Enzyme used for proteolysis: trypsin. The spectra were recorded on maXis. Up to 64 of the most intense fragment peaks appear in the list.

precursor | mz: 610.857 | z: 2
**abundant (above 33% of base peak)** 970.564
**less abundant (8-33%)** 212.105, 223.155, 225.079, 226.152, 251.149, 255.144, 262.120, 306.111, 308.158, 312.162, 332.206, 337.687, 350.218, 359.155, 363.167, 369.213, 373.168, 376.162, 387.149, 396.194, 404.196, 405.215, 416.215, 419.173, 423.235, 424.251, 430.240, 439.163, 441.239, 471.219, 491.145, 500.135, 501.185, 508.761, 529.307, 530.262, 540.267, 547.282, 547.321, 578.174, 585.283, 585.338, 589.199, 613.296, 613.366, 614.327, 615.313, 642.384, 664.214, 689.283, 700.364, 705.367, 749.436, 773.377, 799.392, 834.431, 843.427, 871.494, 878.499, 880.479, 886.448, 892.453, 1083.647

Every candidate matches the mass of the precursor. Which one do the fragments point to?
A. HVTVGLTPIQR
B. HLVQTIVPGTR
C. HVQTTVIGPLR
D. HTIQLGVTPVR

It's B: HLVQTIVPGTR. For the b and y ions, the match counts are 1 for A, 8 for B, 1 for C and 2 for D.

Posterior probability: 99%
Annotation:
223.155	a2
251.149	b2
332.206	b3-H2O
350.218	b3
430.240	y4
529.307	y5
642.384	y6
871.494	y8
970.564	y9
1083.647	y10